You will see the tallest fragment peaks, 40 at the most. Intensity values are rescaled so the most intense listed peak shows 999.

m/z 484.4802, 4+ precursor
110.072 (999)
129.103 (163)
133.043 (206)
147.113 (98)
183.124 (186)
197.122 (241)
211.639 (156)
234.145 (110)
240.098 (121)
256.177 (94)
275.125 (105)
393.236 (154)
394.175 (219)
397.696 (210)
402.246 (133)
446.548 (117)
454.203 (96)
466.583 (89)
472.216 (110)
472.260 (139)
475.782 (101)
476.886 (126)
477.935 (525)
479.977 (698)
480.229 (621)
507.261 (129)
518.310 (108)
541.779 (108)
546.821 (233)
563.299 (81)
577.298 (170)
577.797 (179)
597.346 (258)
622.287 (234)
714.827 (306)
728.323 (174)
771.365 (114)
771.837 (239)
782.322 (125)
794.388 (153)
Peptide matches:
* RVHSGERPYAC[Carbamidomethyl]DLC[Carbamidomethyl]SK [confident]
Chemical formula: C79H127N27O26S2 | Theoretical neutral mass: 1933.8887 Da | Explained intensity: 65% | Bond coverage: 10 of 15 | Source protein: Zinc finger protein 689 (ZNF689, Q96CS4) | Species: Homo sapiens | Observed mass: 1933.892 Da
Annotation:
110.072 (999) "imm. H"
129.103 (163) "y1-H2O+"
133.043 (206) "imm. C(cam)"
147.113 (98) "y1+"
183.124 (186) "unknown"
197.122 (241) "b3++"
211.639 (156) "unknown"
234.145 (110) "y2+"
240.098 (121) "unknown"
256.177 (94) "b2+"
275.125 (105) "unknown"
393.236 (154) "b3+"
394.175 (219) "y3+"
397.696 (210) "unknown"
402.246 (133) "unknown"
446.548 (117) "unknown"
454.203 (96) "unknown"
466.583 (89) "unknown"
472.216 (110) "unknown"
472.260 (139) "unknown"
475.782 (101) "unknown"
476.886 (126) "b12+++"
477.935 (525) "unknown"
479.977 (698) "prec-H2O++++"
480.229 (621) "prec-H2O++++ iso1"
507.261 (129) "y4+"
518.310 (108) "unknown"
541.779 (108) "b9++"
546.821 (233) "unknown"
563.299 (81) "unknown"
577.298 (170) "b10++"
577.797 (179) "b10++ iso1"
597.346 (258) "unknown"
622.287 (234) "y5+"
714.827 (306) "b12++"
728.323 (174) "y12++"
771.365 (114) "b13++"
771.837 (239) "y13++"
782.322 (125) "y6+"
794.388 (153) "unknown"

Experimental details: The sample was sourced from Homo sapiens. The sample: strain: U2OS; material: cells; method: Q Exactive HF; fraction: F4. The peptides come from proteins digested with trypsin. Which fragmentation method? HCD.